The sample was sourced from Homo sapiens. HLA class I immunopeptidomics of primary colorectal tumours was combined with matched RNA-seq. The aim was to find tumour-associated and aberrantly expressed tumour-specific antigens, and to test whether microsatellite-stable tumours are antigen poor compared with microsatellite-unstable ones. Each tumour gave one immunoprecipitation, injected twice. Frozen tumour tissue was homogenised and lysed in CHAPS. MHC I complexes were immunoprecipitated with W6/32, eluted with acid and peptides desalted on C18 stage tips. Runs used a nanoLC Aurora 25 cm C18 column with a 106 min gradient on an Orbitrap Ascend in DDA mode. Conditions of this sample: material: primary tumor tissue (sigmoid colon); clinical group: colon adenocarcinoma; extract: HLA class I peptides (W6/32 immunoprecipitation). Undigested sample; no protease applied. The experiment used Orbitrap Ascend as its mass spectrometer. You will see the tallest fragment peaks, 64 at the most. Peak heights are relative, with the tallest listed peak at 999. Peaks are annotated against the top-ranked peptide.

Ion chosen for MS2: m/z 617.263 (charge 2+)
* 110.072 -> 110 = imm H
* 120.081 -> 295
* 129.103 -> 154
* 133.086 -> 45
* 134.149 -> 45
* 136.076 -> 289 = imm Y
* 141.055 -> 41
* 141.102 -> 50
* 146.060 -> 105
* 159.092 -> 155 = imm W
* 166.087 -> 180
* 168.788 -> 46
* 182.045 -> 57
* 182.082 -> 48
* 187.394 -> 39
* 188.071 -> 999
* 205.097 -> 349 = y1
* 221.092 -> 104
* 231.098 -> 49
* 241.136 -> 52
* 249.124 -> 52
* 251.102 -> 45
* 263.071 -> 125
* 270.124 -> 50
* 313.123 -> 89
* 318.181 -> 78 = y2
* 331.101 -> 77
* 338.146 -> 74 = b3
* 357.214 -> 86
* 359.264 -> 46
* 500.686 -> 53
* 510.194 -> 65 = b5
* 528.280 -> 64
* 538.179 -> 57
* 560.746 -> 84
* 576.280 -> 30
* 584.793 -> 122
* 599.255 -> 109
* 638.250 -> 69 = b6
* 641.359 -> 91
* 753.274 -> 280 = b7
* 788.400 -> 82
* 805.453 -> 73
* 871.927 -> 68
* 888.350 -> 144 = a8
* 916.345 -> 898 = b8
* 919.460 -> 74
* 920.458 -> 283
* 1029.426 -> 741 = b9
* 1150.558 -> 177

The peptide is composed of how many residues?
10 residues long.

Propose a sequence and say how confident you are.
AEHGDQDYIW
Match probability: 99%

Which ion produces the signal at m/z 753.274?
m/z 753.274 represents b7, namely the first 7 residues (AEHGDQD), charge 1+.

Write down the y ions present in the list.
y1 and y2.

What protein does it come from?
Bax inhibitor 1 (TMBIM6, P55061), residues 196 to 205.